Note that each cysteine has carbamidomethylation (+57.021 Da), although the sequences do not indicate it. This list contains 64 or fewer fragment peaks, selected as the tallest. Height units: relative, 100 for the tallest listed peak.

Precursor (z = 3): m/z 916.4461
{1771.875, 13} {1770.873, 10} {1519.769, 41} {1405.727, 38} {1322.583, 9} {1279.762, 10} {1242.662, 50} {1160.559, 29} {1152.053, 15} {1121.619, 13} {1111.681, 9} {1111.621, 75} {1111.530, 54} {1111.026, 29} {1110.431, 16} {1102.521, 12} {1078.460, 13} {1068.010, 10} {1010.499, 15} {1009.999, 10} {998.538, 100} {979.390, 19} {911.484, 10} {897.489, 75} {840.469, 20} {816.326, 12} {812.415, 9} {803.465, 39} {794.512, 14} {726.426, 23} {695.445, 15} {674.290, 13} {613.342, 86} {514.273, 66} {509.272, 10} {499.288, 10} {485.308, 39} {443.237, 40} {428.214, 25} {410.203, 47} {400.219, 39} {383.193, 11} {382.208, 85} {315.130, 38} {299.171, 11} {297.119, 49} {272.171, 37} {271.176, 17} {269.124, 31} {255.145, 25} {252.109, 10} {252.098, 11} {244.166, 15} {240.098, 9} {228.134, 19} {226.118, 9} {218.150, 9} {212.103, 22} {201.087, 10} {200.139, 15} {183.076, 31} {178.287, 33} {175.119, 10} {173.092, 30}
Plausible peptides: {"EAGGIVSDFTGGHNYMLTGNIVAGNPR": "99%"}
Modified residues: none
Chemical formula: C118H183N35O39S
Precursor mass error: +1.1 ppm
Cleavages seen: 19 of 26
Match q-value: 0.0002
Order taken from the database: E1-A2, S7-D8, F9-T10, G11-H13, G24-N25
Ions assigned: [(173.09, "a2"), (175.12, "y1"), (183.08, "b2-H2O"), (200.14, "int NI-CO"), (201.09, "b2"), (212.10, "int NP"), (228.13, "int NI"), (240.10, "b3-H2O"), (252.11, "int HN"), (255.15, "y2-NH3"), (269.12, "int GNP"), (272.17, "y2"), (297.12, "b4-H2O"), (299.17, "int AGGI"), (315.13, "b4"), (400.22, "a5"), (410.20, "b5-H2O"), (428.21, "b5"), (443.24, "y4"), (509.27, "b6-H2O"), (514.27, "y5"), (613.34, "y6"), (726.43, "y7"), (840.47, "y8"), (897.49, "y9"), (998.54, "y10"), (1010.00, "y19^2"), (1010.50, "y19^2+i"), (1102.52, "y21-NH3^2"), (1111.03, "y21^2"), (1111.53, "y21^2+i"), (1111.62, "y11"), (1152.05, "y22-NH3^2"), (1160.56, "y22^2"), (1242.66, "y12"), (1405.73, "y13"), (1519.77, "y14"), (1770.87, "y17"), (1771.88, "y17+i")]

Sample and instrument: The sample was prepared from Escherichia coli. Sample details: run type: fraction series; strain: K12; material: affinity pull-down eluate from cell lysate; genotype: SPA-tagged nusG; treatment: anti-FLAG pull-down, bait NusG; extract: sulfo-SDA crosslinked tryptic peptides, peptide size exclusion fraction; fraction: SEC fraction 08. The digesting enzyme was trypsin. The experiment used Orbitrap Fusion Lumos as its mass spectrometer.